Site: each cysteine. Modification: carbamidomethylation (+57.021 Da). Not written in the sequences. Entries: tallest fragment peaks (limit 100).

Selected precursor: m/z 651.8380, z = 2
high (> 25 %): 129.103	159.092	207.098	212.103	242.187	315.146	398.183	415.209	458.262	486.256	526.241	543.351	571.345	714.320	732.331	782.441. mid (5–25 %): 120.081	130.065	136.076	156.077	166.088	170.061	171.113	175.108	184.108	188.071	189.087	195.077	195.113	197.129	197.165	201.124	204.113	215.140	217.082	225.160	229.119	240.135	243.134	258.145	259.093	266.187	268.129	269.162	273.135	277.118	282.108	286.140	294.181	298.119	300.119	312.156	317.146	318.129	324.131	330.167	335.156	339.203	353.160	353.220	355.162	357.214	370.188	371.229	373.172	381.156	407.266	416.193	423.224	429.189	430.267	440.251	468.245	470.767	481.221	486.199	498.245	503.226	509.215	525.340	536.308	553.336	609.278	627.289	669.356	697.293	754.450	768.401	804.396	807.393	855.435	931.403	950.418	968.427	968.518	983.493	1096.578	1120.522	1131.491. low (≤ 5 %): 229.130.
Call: IKESIPNWQTS, probability 99%
Elemental formula: C58H91N15O19
Explained intensity: 45%
Assigned peaks: imm(W) (159.092), y2-H2O (189.087), y2 (207.098), b2-NH3 (225.160), b2 (242.187), int. ESI-H2O (312.156), y3-H2O (317.146), y3-NH3 (318.129), int. ESI (330.167), y3 (335.156), b3-H2O (353.220), b3 (371.229), int. PNW (398.183), int. WQT (416.193), int. NWQ (429.189), a4 (430.267), b4-H2O (440.251), b4 (458.262), y4-H2O (503.226), int. PNWQ (526.241), a5 (543.351), b5-H2O (553.336), b5 (571.345), int. PNWQT (627.289), y6-H2O (714.320), y6 (732.331), a7 (754.450), b7 (782.441), b8 (968.518), b9 (1096.578)

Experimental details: The sample was prepared from Caenorhabditis elegans. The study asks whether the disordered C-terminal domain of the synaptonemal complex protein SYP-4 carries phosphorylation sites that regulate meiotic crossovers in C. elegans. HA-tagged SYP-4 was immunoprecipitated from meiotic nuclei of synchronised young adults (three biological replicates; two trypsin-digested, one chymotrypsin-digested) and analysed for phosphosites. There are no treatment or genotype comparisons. Recorded for this sample: strain: syp-4::ha(ie29); gfp::cosa-1(meIs8); genotype: HA-tagged SYP-4, GFP-tagged COSA-1; material: meiotic nuclei from germline; time: young adult (48 hours after L1); medium: peptone-enriched nematode growth medium with E. coli OP50; treatment: bait: anti-HA antibody (SYP-4::HA); extract: anti-HA immunoprecipitation, in-gel digestion. Proteins were digested with chymotrypsin.